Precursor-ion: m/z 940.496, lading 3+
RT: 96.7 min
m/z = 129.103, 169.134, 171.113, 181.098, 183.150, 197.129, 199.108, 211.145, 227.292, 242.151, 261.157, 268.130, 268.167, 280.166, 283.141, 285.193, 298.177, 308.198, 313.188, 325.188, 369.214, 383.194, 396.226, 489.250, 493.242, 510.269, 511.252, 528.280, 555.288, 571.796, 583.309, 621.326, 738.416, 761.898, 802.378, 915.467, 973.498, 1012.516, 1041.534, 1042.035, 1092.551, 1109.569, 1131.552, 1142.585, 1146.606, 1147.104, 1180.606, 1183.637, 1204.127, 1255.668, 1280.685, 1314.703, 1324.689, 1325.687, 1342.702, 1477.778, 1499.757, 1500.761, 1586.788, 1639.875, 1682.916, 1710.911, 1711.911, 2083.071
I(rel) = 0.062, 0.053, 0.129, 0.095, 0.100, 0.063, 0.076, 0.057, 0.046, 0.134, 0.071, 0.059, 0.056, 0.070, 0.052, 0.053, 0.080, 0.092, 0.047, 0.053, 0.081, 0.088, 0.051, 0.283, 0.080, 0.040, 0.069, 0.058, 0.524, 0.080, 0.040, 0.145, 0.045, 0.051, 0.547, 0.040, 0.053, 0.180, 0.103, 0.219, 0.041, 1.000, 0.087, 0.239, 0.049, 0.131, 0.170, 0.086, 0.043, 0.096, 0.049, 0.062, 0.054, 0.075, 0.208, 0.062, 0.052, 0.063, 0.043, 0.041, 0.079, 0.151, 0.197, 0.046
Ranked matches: {"IGAATNPIPVADISPTVAPPIPSEPMNK + a sodium ion in place of a proton (+21.982 Da) (site open)": "90%"}
Neutral mass: 2818.466 Da
Peak annotations: y10 1109.569, y7 802.378, y10(2+) 555.288, y4 489.250, b12 1142.585, y20(2+) M+1 1042.035, b14 1342.702, b18 M+1 1711.911, y9 1012.516, y11 1180.606, b18 1710.911, int PPIPSE 621.326, b3 242.151, y22(2+) M+1 1147.104, b2 171.113, y20(2+) 1041.534, int PI-CO 183.150, b13 1255.668, int PT-H2O 181.098, int PIP 308.198, int PTVA 369.214, int ISP 298.177, a18 1682.916, int PT 199.108, b14-NH3 1325.687, y2 261.157, int ISP-H2O 280.166, b6-NH3 511.252, int PV 197.129, y14 1477.778, a14 1314.703, y1-H2O 129.103, b6 528.280, int PI 211.145, int PVA 268.167, b14-H2O 1324.689, a4 285.193, int NPI 325.188, int PV-CO 169.134, b5-H2O 396.226, y22(2+) 1146.606, b4 313.188, b8 738.416, y10-NH3 1092.551, b17 1639.875, b6-H2O 510.269, y8 915.467

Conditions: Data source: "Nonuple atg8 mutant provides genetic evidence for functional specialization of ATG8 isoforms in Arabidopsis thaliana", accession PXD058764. This sample is of Arabidopsis thaliana origin. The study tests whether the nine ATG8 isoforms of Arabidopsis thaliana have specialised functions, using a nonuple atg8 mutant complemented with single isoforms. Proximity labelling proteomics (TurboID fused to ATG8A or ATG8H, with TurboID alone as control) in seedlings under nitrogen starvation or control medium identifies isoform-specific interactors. Recorded for this sample: strain: Col-0; material: seedlings, 7-day-old; extract: streptavidin pull-down of biotinylated proteins, on-bead trypsin digest. Digest: trypsin. The mass spectrometer used was Orbitrap Exploris 480, with HCD as the fragmentation method.